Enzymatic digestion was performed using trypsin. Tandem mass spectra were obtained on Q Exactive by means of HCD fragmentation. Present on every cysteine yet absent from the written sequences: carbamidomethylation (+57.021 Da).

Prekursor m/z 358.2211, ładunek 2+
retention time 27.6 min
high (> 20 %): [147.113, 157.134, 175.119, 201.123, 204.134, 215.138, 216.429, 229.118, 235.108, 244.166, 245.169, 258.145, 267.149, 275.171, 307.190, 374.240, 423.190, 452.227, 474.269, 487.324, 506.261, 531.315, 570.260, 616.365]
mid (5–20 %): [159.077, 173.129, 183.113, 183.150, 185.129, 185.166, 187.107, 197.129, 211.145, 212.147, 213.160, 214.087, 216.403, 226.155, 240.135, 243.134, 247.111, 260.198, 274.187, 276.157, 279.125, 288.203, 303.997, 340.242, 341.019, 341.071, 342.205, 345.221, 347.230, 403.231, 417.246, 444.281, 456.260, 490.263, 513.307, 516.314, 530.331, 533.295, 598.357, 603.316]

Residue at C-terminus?
Lysine [K].

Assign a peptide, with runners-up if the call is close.
VELVAGK - high

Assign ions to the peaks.
* 147.113 = y1 +K
* 204.134 = y2 +G
* 275.171 = y3 +A
* 374.240 = y4 +V
* 487.324 = y5 +L
* 244.166 = y5++
* 616.365 = y6 +E
* 229.118 = b2 +VE
* 342.205 = b3 +L
* 187.107 = y2-NH3
* 258.145 = y3-NH3
* 598.357 = y6-H2O
* 201.123 = a2

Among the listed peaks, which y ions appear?
y1, y2, y3, y4, y5 and y6.

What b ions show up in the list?
b2 and b3.